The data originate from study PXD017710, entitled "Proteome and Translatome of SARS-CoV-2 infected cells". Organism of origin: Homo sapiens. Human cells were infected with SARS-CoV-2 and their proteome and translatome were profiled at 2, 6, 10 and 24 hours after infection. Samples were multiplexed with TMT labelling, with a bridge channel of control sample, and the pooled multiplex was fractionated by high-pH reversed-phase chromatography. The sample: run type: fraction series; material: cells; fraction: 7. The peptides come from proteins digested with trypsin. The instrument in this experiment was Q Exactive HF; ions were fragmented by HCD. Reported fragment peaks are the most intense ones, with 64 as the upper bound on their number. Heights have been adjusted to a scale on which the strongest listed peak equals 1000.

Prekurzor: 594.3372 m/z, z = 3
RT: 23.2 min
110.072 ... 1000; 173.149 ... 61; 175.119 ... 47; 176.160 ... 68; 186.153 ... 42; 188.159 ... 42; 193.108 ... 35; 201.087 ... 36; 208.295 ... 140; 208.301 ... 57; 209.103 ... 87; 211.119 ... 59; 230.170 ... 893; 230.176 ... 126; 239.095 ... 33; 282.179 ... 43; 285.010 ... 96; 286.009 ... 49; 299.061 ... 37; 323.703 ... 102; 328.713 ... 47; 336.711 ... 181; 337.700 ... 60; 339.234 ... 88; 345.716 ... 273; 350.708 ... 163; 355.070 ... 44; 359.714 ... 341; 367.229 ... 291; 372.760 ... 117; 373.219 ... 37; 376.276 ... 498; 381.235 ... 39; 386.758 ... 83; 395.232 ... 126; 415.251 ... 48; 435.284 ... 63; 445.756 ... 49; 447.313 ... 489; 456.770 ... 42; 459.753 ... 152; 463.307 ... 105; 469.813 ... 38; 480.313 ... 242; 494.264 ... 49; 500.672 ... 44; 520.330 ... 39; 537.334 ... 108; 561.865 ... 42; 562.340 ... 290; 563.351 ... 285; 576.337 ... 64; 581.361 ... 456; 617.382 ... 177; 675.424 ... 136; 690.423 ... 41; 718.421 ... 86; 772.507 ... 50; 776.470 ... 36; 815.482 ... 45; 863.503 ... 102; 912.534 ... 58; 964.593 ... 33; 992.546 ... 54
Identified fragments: 376.276 y1, 447.313 y2, 562.340 y3, 675.424 y4, 776.470 y5, 863.503 y6, 992.546 y7, 367.229 b1, 480.313 b2, 581.361 b3, 718.421 b4, 359.714 b4^2, 395.232 b5^2, 459.753 b6^2, 563.351 b3-H2O, 282.179 b3-H2O^2, 350.708 b4-H2O^2, 494.264 b7-H2O^2, 339.234 a1, 690.423 a4, 201.087 internal AQ(deam), 209.103 internal HA, 110.072 H immonium, 230.170 whole tag
Suggested sequence: (tmt)-HLTHAQ(deam)STLDAK(tmt), 0.99
PTMs: a TMT 6/10/11-plex tag on the N-terminus, deamidation on Q6 and a TMT 6/10/11-plex tag on K12
Calculated mass: 1779.9885 Da
Precursor error: +0.7 ppm
Share of listed intensity explained: 68%
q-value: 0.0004
Protein: 3-beta-hydroxysteroid-Delta(8),Delta(7)-isomerase (EBP, Q15125)
Measured neutral mass: 1779.990 Da
Order not fixed by the main ion series: none